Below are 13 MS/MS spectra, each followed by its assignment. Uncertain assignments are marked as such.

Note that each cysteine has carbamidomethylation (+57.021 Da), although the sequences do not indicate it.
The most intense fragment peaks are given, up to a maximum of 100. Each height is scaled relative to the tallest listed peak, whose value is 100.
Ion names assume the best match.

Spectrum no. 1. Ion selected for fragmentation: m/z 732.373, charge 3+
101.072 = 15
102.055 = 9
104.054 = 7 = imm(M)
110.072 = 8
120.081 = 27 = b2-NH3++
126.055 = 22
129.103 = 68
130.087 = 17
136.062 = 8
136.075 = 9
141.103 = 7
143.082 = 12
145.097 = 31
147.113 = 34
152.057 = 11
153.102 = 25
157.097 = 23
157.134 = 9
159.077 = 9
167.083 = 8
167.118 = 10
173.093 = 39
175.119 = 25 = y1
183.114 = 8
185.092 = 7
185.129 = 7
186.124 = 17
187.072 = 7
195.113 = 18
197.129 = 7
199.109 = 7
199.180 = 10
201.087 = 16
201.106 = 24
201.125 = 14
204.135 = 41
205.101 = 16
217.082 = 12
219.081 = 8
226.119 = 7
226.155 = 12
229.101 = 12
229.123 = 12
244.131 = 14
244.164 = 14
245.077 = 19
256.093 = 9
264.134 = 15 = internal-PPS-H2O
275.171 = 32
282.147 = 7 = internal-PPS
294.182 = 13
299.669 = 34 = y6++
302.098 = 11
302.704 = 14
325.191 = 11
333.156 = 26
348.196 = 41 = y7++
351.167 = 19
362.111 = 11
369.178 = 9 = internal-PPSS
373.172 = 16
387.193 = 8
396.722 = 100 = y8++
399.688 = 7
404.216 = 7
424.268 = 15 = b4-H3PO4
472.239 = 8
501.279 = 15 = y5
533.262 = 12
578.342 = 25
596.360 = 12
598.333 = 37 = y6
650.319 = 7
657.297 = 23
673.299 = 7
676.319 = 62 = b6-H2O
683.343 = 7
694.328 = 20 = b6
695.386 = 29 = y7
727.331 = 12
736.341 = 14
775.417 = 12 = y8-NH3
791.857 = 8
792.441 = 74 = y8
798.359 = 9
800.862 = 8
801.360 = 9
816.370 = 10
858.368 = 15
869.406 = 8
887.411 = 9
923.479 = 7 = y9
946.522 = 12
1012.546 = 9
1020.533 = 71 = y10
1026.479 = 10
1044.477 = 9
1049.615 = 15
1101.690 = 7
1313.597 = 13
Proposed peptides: {"RVS[Phospho]VATPPSSIPMPPPPTGAR": "fairly confident", "RVSVAT[Phospho]PPSSIPMPPPPTGAR": "doubtful"}
Positional isomers that this scan does not fully resolve.
Formula: C93H156N27O30PS
Calculated monoisotopic mass: 2194.0970 Da
Share of listed intensity explained: 35%
Order taken from the database: R1-T6, P7-I11, P17-A20

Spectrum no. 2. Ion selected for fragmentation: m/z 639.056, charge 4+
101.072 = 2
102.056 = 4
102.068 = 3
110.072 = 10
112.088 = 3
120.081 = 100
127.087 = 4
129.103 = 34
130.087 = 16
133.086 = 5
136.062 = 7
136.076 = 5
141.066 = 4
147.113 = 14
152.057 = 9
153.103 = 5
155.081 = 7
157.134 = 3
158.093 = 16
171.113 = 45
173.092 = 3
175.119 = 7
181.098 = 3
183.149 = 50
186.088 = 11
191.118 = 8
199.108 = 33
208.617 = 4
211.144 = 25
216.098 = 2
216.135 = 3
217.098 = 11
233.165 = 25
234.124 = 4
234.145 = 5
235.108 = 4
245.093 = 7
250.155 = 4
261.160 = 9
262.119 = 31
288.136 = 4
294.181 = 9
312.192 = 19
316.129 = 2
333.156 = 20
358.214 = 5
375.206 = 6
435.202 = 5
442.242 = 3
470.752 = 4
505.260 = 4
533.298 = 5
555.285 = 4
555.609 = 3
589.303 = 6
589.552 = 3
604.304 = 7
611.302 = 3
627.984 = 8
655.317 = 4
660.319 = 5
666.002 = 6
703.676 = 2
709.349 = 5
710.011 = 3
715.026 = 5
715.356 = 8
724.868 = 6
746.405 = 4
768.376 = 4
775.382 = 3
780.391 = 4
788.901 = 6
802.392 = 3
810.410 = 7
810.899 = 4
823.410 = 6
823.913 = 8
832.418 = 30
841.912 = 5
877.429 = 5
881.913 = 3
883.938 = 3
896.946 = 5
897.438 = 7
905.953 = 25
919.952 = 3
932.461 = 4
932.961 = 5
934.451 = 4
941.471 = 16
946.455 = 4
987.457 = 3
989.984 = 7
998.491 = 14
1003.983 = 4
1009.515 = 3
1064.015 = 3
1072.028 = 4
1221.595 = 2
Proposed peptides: unknown

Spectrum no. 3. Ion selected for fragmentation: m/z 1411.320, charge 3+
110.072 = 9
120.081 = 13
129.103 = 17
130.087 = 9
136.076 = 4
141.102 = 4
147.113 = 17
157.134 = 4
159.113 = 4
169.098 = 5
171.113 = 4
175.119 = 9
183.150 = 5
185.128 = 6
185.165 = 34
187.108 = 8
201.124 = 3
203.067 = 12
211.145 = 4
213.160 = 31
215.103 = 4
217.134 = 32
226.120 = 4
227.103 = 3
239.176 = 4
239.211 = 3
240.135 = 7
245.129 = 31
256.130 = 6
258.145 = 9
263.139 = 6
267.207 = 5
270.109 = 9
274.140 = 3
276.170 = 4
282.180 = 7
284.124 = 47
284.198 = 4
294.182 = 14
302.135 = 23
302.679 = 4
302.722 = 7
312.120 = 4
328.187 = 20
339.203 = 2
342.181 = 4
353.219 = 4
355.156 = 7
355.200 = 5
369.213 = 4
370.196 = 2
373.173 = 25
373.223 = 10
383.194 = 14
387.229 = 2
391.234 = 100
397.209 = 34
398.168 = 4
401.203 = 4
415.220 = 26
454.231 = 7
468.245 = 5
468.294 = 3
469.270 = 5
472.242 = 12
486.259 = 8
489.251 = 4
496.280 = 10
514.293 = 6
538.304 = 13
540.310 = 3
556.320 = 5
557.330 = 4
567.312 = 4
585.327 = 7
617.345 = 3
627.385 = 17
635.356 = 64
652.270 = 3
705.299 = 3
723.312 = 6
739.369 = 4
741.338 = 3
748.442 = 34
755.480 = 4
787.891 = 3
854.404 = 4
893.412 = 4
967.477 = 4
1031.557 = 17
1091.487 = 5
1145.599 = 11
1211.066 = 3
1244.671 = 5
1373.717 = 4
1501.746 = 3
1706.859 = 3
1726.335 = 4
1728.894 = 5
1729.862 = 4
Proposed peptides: no confident match

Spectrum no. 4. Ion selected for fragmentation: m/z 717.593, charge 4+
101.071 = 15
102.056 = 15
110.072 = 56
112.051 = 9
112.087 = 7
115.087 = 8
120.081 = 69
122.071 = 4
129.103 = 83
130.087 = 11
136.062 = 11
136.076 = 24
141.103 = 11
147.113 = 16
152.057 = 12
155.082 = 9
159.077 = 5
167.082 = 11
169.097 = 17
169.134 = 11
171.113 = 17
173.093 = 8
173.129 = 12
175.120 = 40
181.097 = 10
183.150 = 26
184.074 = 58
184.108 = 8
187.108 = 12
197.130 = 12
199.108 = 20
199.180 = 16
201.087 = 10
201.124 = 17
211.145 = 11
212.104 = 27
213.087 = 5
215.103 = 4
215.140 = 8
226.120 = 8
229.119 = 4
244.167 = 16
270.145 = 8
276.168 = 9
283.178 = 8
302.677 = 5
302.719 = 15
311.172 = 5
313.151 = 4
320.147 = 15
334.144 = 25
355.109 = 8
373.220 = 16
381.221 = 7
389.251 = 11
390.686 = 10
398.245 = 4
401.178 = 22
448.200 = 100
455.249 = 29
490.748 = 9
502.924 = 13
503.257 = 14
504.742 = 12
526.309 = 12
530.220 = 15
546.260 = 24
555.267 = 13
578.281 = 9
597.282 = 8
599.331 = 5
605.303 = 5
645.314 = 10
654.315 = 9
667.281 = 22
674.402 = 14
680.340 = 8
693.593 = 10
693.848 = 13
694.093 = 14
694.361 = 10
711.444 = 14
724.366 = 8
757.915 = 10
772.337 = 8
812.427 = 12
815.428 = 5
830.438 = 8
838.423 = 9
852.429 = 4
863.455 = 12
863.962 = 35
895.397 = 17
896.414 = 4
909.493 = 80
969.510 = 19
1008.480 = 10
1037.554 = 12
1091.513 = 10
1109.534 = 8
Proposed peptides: unknown

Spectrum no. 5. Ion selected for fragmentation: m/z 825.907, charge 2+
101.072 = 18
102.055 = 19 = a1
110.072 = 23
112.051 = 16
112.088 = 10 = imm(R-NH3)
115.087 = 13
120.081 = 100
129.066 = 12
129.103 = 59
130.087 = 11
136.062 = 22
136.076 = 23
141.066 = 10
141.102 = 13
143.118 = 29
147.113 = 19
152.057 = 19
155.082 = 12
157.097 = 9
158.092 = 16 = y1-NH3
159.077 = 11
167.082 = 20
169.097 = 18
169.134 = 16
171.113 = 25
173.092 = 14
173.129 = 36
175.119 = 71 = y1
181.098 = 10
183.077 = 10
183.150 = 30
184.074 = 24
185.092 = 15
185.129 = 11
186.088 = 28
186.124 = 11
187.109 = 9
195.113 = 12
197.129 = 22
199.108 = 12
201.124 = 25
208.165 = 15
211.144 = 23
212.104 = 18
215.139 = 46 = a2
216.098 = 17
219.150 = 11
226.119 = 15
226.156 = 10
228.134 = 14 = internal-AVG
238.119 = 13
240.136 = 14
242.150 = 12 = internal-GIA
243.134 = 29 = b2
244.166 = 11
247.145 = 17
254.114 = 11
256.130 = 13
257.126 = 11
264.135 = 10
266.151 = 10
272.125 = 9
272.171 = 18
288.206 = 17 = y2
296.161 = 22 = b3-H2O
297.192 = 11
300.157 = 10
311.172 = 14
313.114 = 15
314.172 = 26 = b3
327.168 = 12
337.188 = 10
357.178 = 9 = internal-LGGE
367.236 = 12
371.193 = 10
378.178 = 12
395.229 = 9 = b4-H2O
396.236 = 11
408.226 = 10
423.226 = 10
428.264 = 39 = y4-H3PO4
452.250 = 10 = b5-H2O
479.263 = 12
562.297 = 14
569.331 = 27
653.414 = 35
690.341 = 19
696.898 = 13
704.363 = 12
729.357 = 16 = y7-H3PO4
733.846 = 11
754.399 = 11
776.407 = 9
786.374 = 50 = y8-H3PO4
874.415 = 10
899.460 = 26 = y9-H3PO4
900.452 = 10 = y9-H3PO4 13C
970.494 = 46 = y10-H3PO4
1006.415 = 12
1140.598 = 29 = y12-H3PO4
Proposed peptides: {"EIAVGIALGGEDAS[Phospho]LR": "confident"}
Formula: C67H116N19O27P
Calculated monoisotopic mass: 1649.8026 Da
Share of listed intensity explained: 28%
Order taken from the database: E1-I2, V4-S14

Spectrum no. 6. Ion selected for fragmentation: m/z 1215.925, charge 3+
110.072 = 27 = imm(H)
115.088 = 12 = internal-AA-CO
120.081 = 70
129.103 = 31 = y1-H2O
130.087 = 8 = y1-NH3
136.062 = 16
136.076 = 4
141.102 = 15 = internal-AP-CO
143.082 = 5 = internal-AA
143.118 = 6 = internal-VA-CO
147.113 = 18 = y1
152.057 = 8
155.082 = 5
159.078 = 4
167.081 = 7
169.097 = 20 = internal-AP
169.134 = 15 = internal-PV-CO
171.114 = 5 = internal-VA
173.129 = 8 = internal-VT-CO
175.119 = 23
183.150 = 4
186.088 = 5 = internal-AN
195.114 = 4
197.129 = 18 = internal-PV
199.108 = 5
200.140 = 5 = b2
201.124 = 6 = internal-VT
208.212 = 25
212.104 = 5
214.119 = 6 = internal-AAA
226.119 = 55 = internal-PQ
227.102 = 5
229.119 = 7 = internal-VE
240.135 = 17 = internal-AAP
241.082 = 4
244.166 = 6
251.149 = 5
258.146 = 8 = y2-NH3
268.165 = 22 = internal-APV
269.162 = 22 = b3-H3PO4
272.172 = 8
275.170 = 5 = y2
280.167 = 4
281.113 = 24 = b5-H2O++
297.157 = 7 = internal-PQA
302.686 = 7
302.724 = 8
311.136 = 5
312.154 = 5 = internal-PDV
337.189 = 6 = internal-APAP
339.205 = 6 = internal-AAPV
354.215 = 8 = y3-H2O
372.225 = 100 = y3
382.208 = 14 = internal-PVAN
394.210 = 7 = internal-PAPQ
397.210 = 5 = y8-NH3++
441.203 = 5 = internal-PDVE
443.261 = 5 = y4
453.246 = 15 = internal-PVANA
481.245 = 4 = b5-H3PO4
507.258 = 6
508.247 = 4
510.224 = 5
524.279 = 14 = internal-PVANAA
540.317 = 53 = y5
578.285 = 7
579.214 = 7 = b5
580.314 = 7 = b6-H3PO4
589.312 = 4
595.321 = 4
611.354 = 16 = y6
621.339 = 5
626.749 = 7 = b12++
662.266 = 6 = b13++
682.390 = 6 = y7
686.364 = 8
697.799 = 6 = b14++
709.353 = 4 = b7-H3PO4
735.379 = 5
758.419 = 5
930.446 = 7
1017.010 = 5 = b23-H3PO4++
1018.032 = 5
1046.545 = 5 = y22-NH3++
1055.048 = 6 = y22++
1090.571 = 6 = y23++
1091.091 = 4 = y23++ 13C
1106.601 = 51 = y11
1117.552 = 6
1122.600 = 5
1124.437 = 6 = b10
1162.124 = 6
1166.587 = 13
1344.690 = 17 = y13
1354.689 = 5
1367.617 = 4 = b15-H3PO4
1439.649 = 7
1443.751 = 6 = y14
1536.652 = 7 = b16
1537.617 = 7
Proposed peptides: {"KAS[Phospho]PDVEMADGAAAAAPVANAAAAVTHPQAQAAPAPQK as its M+1 isotope": "confident"}
Formula: C152H247N46O54PS
Calculated monoisotopic mass: 3643.7454 Da
Share of listed intensity explained: 70%
Order taken from the database: K1-A2, S3-D5, V6-D10, G11-A12, P17-A24, T26-H27, P28-Q31

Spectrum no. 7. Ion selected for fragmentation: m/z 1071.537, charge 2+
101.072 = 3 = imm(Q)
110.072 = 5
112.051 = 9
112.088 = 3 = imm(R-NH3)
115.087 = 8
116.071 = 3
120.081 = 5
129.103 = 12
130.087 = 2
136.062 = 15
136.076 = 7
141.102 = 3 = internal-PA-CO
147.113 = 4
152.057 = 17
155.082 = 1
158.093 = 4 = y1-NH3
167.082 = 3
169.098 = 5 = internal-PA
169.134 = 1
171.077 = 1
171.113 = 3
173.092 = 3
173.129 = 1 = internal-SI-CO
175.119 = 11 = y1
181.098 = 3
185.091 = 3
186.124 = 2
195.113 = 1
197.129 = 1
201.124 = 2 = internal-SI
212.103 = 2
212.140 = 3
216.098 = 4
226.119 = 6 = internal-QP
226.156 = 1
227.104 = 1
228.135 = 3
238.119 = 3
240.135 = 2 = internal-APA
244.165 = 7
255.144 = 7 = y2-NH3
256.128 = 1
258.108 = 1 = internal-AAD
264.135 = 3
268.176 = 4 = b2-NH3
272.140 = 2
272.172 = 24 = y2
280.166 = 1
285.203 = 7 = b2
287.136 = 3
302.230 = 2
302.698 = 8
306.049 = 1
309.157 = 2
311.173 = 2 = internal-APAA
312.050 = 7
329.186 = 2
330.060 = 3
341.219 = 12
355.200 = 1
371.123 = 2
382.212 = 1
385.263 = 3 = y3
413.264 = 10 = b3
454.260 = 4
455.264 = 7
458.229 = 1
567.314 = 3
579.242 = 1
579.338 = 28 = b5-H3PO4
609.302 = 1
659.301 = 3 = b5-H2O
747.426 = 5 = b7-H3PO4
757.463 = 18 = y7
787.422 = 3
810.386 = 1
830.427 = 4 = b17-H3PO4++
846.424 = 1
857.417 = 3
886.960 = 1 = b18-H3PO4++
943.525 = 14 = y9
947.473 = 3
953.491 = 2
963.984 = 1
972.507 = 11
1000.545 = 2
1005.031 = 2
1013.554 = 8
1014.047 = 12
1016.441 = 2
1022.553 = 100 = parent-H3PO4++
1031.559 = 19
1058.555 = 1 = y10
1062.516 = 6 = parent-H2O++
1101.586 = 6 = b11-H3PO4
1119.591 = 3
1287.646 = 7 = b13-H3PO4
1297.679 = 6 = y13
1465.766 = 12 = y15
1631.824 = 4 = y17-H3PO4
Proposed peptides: {"KRQPS[Phospho]PAPAADADTSIAIPR": "confident"}
Formula: C88H149N28O32P
Calculated monoisotopic mass: 2141.0630 Da
Share of listed intensity explained: 53%
Order taken from the database: K1-R2, P4-S5, P6-A7, P8-A10, A12-D13, T14-A17

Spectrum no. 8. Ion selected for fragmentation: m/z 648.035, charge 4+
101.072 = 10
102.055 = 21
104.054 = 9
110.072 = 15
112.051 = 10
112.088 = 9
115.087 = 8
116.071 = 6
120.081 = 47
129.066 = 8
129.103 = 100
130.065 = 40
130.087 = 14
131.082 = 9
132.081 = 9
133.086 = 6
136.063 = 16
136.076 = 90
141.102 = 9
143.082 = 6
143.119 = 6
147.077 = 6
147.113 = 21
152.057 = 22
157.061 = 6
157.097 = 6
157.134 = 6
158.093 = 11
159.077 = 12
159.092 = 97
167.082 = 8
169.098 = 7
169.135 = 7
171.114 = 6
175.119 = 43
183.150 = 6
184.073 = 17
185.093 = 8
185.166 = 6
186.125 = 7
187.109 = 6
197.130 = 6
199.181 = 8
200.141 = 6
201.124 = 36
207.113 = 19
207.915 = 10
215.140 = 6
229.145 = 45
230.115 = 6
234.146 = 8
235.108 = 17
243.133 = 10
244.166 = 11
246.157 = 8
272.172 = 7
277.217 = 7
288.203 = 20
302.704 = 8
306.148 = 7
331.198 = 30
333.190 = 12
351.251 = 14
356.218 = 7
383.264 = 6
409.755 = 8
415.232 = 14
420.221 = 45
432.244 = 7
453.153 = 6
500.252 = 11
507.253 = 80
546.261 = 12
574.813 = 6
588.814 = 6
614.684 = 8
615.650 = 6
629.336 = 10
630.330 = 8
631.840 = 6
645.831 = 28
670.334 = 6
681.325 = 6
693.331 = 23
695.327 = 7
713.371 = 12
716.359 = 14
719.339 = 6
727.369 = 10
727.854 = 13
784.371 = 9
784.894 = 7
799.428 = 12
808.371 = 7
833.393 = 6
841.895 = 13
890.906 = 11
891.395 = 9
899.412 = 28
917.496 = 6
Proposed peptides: no confident match

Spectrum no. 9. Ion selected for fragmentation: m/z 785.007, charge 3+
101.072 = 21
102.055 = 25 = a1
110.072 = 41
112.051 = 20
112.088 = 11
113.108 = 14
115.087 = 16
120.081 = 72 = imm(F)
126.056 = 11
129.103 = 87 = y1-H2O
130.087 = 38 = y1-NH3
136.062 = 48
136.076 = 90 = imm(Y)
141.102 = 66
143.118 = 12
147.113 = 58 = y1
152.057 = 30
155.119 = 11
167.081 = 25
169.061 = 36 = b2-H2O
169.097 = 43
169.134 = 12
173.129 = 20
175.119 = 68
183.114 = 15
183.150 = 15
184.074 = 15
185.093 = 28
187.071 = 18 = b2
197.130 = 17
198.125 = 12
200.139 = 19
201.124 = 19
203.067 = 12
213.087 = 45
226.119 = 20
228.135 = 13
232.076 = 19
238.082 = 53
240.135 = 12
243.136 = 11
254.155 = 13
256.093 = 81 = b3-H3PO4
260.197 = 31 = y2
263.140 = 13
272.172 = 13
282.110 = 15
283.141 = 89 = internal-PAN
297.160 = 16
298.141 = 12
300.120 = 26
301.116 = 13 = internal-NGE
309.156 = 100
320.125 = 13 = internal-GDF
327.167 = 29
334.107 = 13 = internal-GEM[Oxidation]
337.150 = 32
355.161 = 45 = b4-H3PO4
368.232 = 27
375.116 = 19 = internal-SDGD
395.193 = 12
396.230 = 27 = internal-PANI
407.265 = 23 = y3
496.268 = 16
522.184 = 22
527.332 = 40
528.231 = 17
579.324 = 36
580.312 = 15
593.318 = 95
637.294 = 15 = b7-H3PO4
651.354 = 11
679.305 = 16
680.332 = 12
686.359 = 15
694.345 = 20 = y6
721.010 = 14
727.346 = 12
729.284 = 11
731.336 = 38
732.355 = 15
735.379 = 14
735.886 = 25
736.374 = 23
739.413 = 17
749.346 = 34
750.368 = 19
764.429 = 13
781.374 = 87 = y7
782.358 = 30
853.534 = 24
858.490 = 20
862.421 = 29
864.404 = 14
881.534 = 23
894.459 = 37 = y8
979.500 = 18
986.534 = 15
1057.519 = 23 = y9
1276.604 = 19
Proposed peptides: {"EGS[Phospho]VPANINGEM[Oxidation]YISDGDFIK as its M+1 isotope": "leaning", "EGS[Phospho]VPANIN[Deamidated]GEM[Oxidation]YISDGDFIK": "doubtful"}
The 1 Da shift has two readings: isotope or deamidation.

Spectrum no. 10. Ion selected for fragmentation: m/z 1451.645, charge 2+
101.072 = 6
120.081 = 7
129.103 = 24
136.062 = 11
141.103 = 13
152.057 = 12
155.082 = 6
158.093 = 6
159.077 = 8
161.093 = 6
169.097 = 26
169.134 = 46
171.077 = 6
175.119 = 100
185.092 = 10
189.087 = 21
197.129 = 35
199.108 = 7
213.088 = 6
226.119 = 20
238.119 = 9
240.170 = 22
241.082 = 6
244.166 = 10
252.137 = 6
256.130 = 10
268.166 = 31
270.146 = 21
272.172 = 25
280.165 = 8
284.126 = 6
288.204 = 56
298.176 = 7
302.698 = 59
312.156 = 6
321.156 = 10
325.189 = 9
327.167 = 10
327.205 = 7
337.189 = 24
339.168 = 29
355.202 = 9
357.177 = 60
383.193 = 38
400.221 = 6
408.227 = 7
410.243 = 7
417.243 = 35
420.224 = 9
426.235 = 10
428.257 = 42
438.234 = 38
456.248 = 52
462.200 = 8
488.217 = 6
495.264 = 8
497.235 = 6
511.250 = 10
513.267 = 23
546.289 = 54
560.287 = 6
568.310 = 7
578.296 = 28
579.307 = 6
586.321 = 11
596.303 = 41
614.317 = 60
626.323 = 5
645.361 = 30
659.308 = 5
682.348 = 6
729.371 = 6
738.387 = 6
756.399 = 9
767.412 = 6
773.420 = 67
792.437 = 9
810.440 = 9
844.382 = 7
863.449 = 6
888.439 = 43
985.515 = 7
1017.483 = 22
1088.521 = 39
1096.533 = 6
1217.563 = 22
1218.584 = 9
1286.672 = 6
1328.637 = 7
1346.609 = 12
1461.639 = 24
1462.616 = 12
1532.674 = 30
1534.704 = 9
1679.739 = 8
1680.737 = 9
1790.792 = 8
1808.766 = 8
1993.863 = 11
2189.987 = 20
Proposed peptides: no reliable match

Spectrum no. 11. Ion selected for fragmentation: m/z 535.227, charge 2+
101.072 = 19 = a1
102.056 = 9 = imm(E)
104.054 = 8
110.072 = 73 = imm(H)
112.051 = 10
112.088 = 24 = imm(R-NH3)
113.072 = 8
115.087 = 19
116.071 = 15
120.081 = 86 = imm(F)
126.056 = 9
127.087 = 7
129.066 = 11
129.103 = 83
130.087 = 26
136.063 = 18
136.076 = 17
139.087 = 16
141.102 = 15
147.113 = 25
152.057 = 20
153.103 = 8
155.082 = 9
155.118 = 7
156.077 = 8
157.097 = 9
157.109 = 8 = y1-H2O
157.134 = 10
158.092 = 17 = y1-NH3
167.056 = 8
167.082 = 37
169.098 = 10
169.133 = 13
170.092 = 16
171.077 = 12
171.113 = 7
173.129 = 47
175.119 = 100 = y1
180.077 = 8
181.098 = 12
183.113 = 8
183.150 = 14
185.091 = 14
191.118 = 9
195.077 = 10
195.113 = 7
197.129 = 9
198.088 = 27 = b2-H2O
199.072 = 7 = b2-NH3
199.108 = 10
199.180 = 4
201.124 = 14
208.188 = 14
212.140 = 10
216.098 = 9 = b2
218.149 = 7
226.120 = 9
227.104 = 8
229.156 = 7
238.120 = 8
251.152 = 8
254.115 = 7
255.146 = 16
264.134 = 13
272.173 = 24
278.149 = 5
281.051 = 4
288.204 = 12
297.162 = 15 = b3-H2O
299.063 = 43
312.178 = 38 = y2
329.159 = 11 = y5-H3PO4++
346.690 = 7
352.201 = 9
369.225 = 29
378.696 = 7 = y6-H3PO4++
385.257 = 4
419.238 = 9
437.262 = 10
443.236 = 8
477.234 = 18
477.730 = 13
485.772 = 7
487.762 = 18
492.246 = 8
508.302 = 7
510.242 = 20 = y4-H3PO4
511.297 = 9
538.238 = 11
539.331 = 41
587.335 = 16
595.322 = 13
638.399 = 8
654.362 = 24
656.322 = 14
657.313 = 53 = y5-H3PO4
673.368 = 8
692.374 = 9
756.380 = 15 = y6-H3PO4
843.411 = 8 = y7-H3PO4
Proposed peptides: {"QSVFS[Phospho]EHR": "confident"}
Formula: C42H65N14O17P
Calculated monoisotopic mass: 1068.4390 Da
Share of listed intensity explained: 33%
Order taken from the database: Q1-S2, V3-E6

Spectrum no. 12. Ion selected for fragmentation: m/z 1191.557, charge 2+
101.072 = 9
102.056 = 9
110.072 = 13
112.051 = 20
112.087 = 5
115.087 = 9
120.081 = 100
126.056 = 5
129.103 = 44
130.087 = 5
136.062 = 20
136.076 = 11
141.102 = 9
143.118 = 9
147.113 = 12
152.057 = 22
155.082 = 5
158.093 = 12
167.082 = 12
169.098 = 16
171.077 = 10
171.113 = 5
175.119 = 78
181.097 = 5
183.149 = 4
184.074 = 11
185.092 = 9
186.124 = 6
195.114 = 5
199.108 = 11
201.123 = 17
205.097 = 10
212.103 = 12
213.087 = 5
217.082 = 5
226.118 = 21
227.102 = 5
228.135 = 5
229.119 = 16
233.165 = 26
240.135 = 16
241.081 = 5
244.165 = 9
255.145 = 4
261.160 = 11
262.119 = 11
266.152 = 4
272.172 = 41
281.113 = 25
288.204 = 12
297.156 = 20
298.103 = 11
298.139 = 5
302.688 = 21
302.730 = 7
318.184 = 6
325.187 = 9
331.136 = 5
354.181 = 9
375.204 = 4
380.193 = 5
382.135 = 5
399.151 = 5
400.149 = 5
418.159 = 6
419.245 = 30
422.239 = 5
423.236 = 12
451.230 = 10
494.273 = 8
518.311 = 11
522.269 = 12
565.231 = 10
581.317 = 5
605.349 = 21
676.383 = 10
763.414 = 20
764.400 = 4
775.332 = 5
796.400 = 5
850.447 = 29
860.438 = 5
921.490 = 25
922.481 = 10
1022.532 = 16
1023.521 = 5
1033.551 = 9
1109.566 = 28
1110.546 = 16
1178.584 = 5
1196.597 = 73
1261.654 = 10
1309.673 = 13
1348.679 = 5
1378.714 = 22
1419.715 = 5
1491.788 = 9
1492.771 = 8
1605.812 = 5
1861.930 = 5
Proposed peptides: no confident match

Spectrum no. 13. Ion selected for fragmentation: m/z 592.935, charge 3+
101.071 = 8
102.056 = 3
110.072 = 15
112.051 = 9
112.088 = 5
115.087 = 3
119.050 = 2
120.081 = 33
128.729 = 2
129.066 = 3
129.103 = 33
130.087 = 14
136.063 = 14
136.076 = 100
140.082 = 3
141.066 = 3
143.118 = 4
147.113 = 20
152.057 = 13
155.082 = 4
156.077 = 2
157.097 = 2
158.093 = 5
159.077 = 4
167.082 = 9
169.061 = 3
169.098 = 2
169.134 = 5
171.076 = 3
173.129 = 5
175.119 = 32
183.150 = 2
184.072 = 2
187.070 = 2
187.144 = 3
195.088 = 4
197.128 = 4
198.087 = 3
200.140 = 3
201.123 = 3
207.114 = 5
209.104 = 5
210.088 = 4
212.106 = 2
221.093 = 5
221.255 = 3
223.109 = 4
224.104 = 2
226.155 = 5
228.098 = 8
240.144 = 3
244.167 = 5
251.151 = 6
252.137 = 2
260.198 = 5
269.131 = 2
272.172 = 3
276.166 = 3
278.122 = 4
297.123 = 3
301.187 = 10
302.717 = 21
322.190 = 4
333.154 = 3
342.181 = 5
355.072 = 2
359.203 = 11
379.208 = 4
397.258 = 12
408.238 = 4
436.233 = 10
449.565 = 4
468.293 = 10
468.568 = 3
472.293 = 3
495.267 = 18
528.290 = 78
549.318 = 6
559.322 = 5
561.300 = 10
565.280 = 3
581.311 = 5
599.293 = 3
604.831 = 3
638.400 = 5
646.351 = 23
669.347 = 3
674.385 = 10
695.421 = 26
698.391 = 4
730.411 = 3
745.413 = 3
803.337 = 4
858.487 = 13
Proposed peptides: unassigned

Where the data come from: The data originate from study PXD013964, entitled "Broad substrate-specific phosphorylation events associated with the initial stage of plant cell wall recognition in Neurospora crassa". The sample was prepared from Neurospora crassa. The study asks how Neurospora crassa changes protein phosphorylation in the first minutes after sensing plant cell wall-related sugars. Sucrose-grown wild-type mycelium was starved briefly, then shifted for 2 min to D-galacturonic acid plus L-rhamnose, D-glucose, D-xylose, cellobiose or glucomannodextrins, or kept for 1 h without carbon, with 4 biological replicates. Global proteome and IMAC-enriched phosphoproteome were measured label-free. What were the spectra measured on? Q Exactive.